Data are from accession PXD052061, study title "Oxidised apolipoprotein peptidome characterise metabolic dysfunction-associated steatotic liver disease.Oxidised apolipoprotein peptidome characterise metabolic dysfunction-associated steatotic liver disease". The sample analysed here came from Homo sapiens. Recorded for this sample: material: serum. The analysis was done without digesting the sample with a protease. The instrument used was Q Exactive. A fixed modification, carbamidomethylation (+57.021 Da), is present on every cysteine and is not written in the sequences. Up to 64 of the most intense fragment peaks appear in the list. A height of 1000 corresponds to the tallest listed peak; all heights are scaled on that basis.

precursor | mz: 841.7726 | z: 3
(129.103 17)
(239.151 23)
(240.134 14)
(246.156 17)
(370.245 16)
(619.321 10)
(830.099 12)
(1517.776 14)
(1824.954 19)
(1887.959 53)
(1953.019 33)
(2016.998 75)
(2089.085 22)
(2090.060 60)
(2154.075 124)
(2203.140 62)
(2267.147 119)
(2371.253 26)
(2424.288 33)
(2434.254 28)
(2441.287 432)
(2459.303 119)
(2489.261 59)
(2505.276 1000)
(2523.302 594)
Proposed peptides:
1. QKLHELQEKLSPLGEEM(+15.99)RDRA - 90%
Cleavages seen: 7 of 20
Protein match: Apolipoprotein A-I (APOA1, P02647)
Residues: 156-176
Precursor neutral mass: 2522.296 Da
Matched peaks: b(2)-H2O at 239.151, b(2)-NH3 at 240.134, y(2) at 246.156, b(3) at 370.245, b(5)-NH3 at 619.321, y(13) at 1517.776, y(16) at 1887.959, y(17) at 2016.998, y(18)-CH4SO at 2090.060, y(18) at 2154.075, y(19)-CH4SO at 2203.140, y(19) at 2267.147, b(20) at 2434.254, precursor at 2523.302